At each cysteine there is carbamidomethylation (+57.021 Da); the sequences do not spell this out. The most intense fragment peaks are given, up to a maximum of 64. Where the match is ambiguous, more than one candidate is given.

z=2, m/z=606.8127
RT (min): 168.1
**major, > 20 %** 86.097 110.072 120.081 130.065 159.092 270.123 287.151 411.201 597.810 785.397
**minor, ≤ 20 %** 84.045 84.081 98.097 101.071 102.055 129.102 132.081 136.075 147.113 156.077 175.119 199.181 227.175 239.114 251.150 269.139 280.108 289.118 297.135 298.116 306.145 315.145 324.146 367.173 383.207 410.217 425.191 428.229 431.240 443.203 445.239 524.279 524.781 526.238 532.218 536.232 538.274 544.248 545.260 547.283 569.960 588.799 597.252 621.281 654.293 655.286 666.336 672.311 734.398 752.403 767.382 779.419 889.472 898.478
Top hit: QWLLQTHWT
Chance of being right: 99%
Formula: C58H81N15O14
Monoisotopic mass: 1211.6087 Da
Error: +1.7 ppm
Organism: Homo sapiens
Measured neutral mass: 1211.611 Da
Order not shown by the fragments: Q1-W2
Peaks accounted for: 84.045 = imm(Q-NH3); 86.097 = imm(L/I); 101.071 = a1; 102.055 = y1-H2O; 110.072 = imm(H); 159.092 = imm(W); 199.181 = internal-LL-CO; 227.175 = internal-LL; 239.114 = internal-TH; 287.151 = a2; 297.135 = b2-H2O; 298.116 = b2-NH3; 306.145 = y2; 315.145 = b2; 324.146 = internal-HW; 367.173 = internal-QTH; 410.217 = b3-H2O; 411.201 = b3-NH3; 425.191 = y3-H2O; 428.229 = b3; 443.203 = y3; 445.239 = b7-H2O++; 526.238 = y4-H2O; 538.274 = b8-H2O++; 544.248 = y4; 547.283 = b8++; 597.810 = precursor-H2O++; 654.293 = y5-H2O; 655.286 = y5-NH3; 672.311 = y5; 752.403 = b6-H2O; 767.382 = y6-H2O; 785.397 = y6; 889.472 = b7-H2O; 898.478 = y7

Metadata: Origin (species): Homo sapiens. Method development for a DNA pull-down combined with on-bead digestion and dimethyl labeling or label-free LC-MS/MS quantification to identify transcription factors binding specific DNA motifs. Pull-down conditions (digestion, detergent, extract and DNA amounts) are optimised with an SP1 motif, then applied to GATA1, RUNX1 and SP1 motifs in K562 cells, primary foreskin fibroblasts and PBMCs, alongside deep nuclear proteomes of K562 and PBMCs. Fragmentation technique: HCD.